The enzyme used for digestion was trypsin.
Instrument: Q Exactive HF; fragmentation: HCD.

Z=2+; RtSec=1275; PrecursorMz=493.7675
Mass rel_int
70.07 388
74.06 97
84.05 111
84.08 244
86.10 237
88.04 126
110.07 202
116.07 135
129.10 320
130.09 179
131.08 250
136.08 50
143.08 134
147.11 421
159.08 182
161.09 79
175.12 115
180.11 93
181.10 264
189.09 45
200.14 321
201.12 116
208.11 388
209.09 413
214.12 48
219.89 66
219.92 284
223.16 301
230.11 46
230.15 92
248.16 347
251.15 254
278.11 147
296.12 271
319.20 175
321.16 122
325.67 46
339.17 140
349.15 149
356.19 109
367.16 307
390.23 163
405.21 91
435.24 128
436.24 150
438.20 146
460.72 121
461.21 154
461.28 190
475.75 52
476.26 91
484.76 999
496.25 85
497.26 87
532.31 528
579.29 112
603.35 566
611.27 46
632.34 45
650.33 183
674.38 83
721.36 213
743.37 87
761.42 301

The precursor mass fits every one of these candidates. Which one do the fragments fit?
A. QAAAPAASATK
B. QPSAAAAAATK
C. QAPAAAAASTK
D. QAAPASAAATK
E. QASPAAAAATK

B. Matched b and y ions by option: 3 for A, 8 for B, 2 for C, 4 for D and 6 for E.

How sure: 99%
Matched peaks:
* 484.76 = precursor-H2O(2+)
* 603.35 = y7
* 532.31 = y6
* 147.11 = y1
* 209.09 = b2-NH3
* 208.11 = b2-H2O
* 70.07 = P immonium
* 248.16 = y2
* 129.10 = y1-H2O
* 367.16 = b4-NH3
* 761.42 = y9
* 296.12 = b3-NH3
* 131.08 = internal SA-CO
* 84.08 = K-NH3 immonium
* 721.36 = b9-H2O
* 650.33 = b8-H2O
* 159.08 = internal SA
* 130.09 = y1-NH3
* 319.20 = y3
* 390.23 = y4
* 438.20 = b5-NH3
* 143.08 = internal AA
* 579.29 = b7-H2O
* 84.05 = Q-NH3 immonium
* 74.06 = T immonium
* 230.15 = y2-H2O
* 674.38 = y8
* 214.12 = internal AAA
* 230.11 = internal SAA